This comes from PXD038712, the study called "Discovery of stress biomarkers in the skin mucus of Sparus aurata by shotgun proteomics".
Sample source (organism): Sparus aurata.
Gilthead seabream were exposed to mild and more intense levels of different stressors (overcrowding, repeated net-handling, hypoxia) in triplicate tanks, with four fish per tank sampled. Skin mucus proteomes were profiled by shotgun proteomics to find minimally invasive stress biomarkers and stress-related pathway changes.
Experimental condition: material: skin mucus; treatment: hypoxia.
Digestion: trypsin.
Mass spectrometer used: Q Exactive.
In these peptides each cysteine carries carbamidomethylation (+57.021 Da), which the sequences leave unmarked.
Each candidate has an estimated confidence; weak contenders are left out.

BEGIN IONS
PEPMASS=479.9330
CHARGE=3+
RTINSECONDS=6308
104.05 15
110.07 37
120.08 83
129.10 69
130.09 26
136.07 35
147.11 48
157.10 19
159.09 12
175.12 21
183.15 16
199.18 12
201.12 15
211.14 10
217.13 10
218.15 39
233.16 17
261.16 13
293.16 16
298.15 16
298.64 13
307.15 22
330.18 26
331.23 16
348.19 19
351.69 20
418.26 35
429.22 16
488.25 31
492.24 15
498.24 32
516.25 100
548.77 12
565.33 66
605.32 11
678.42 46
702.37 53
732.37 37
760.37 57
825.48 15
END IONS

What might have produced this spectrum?
TRGNSPFIFSLAK, probability 0.99

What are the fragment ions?
516.25 -> b5, 120.08 -> Imm-F, 129.10 -> y1-H2O, 565.33 -> y5, 760.37 -> b7, 147.11 -> y1, 678.42 -> y6, 218.15 -> y2, 732.37 -> a7, 418.26 -> y4, 498.24 -> b5-H2O, 488.25 -> a5, 130.09 -> y1-NH3, 330.18 -> int IFS-H2O, 307.15 -> b6^2, 348.19 -> int IFS, 233.16 -> int FI-CO, 429.22 -> b4, 298.15 -> b3-NH3, 331.23 -> y3, 825.48 -> y7, 201.12 -> y2-NH3, 261.16 -> int FI, 298.64 -> b6-NH3^2